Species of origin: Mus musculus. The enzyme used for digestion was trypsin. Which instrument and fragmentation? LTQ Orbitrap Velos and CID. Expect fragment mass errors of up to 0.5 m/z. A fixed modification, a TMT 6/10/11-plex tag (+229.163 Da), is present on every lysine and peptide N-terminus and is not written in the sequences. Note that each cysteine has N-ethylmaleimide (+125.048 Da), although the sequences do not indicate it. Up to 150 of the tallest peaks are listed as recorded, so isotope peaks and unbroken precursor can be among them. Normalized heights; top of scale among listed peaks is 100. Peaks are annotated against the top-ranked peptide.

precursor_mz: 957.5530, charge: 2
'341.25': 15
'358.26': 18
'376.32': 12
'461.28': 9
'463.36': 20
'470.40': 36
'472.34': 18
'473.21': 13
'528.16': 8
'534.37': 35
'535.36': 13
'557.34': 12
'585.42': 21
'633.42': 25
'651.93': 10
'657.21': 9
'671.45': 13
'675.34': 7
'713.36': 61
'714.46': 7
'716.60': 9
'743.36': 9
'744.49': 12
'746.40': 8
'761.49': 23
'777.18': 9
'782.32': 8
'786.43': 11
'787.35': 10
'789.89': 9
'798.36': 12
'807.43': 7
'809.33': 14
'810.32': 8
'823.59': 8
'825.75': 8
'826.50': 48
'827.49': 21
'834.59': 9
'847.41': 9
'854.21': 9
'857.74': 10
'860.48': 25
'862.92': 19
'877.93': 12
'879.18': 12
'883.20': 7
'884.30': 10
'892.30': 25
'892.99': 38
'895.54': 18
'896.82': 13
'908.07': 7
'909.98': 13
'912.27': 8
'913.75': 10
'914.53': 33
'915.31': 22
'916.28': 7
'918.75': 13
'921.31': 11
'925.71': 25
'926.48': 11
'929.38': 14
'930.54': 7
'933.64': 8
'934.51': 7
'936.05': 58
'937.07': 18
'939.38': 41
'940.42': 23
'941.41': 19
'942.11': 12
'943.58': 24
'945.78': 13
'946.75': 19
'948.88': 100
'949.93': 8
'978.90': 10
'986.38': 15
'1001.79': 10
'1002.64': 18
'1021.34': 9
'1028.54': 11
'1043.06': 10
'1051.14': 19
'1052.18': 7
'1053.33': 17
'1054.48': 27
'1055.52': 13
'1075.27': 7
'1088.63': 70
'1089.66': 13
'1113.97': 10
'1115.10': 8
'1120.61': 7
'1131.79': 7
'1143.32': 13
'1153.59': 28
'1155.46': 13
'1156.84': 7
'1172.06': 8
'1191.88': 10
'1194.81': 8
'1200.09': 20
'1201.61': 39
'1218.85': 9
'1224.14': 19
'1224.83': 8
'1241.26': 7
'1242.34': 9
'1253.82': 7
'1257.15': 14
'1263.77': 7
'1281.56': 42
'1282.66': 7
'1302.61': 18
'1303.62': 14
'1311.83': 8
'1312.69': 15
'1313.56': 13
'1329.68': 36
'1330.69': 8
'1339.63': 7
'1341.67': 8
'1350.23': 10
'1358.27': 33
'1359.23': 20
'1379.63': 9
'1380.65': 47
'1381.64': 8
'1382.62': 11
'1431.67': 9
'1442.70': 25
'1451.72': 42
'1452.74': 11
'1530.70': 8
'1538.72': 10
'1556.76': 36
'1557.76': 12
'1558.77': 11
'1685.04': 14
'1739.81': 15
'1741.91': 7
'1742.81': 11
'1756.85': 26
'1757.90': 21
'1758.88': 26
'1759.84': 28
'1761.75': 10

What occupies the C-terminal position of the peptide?
Lysine, symbol K.

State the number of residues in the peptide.
Residue count: 12.

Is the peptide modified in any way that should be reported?
No, none.

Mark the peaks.
376.32 → y1 +K
463.36 → y2 +S
534.37 → y3 +A
633.42 → y4 +V
761.49 → y5 +Q
860.48 → y6 +V
1088.63 → y7 +C
1201.61 → y8 +I
1329.68 → y9 +Q
1442.70 → y10 +L
1556.76 → y11 +N
472.34 → b2 +QN
585.42 → b3 +L
713.36 → b4 +Q
826.50 → b5 +I
1054.48 → b6 +C
1153.59 → b7 +V
1281.56 → b8 +Q
1380.65 → b9 +V
1451.72 → b10 +A
1538.72 → b11 +S
743.36 → y5-H2O
1312.69 → y9-NH3
809.33 → b5-NH3
557.34 → a3
798.36 → a5
358.26 → b1 or y1-H2O
948.88 → prec-H2O²⁺
535.36 → y3 iso1
714.46 → b4 iso1
810.32 → b5-NH3 iso1
827.49 → b5 iso1
1055.52 → b6 iso1
1089.66 → y7 iso1
1282.66 → b8 iso1
1313.56 → y9-NH3 iso1
1330.69 → y9 iso1
1381.64 → b9 iso1
1452.74 → b10 iso1
1557.76 → y11 iso1

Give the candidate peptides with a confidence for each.
QNLQICVQVASK (confidence 99%)

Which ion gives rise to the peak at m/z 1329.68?
The ion observed at m/z 1329.68 is y9. It represents the last 9 residues (QICVQVASK), charge 1+.